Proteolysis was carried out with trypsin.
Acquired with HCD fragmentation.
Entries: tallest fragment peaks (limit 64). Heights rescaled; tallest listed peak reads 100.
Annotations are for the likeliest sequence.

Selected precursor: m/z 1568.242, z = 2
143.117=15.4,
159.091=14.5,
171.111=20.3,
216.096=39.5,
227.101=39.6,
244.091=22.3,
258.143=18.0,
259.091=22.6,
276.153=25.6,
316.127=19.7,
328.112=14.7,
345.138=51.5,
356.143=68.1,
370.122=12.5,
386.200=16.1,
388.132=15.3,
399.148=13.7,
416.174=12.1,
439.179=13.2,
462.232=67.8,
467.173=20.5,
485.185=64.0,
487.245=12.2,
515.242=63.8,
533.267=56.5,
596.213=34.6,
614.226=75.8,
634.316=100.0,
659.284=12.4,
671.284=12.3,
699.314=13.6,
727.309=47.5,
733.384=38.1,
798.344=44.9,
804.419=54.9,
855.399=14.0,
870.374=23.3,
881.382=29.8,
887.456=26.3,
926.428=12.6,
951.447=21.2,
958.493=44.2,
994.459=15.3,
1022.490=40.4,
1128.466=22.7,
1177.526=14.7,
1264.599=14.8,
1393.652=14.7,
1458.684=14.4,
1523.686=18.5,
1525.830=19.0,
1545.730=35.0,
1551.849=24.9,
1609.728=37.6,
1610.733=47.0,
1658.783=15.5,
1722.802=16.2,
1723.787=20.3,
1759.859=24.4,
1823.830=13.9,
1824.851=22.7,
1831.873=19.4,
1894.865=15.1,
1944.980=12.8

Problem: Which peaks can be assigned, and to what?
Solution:
634.32  y5
614.23  internal-PEEEE
356.14  internal-EPE
462.23  y3
485.19  internal-EPEE
515.24  b5
533.27  y4
804.42  y7
345.14  internal-TNE
727.31  internal-PEEEEL
1610.73  y14 M+1
958.49  y9-CH4SO
1022.49  y9
733.38  y6
1609.73  y14
1545.73  y14-CH4SO
887.46  y8-CH4SO
276.15  y2
1759.86  y16-CH4SO
870.37  b8
1128.47  b10
951.45  y8
171.11  b2
1523.69  y27-H2O++
258.14  y2-H2O
1722.80  y15
386.20  b4
143.12  a2
388.13  internal-EEE
1264.60  y11
1393.65  y12
159.09  imm(W)
370.12  internal-EEE-H2O
487.25  a5

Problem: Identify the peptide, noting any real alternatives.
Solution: AVTNEPEEEELATLSEEEIAM[Oxidation]AVTAWEK
Probability correct: 99%
Other contenders: none

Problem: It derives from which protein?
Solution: Methionine--tRNA ligase, cytoplasmic (MARS1, P56192), residues 215 to 242.

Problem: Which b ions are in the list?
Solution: b2, b4, b5, b8 and b10.

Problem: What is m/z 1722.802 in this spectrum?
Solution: You are looking at y15 at m/z 1722.802, which corresponds to the last 15 residues (LSEEEIAMAVTAWEK), charge 1+.

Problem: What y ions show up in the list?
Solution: y2, y3, y4, y5, y6, y7, y8, y9, y11, y12, y14 and y15.